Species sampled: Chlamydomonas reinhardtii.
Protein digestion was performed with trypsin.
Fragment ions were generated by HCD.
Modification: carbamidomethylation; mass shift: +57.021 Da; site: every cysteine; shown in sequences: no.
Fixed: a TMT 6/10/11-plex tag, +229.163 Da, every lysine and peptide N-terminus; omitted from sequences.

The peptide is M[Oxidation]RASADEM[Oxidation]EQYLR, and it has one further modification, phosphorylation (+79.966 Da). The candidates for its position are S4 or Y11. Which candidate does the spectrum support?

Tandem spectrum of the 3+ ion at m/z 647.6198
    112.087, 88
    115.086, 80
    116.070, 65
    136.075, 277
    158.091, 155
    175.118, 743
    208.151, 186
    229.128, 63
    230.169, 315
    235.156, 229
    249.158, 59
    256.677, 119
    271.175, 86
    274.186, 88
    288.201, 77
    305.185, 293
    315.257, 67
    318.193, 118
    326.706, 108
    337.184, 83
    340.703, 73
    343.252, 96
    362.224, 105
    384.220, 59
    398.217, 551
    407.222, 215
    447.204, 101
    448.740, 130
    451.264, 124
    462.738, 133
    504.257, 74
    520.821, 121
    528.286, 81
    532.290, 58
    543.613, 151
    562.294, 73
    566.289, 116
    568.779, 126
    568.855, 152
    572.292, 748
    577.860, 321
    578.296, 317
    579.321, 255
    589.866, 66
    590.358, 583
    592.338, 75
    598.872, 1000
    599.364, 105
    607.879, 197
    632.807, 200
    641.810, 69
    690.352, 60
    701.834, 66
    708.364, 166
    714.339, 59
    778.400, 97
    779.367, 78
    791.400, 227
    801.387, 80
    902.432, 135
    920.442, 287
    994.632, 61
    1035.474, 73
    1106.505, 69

It sits on S4: M[Oxidation]RAS[Phospho]ADEM[Oxidation]EQYLR. Supporting ion data: y3+ at 451.264, y4+ at 579.321 and y5+ at 708.364. Fit: S4, not Y11.

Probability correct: 0.99
Fragment matches: Imm-R-NH3 at 112.087 | Imm-Y at 136.075 | y1-NH3+ at 158.091 | y1+ at 175.118 | cleaved tag at 230.169 | y2-NH3+ at 271.175 | y2+ at 288.201 | b4-H3PO4++ at 337.184 | y3+ at 451.264 | y4-NH3+ at 562.294 | y4+ at 579.321 | y5-H2O+ at 690.352 | y5+ at 708.364 | y6-CH4SO+ at 791.400 | y7-CH4SO+ at 920.442 | y8-CH4SO+ at 1035.474 | y9-CH4SO+ at 1106.505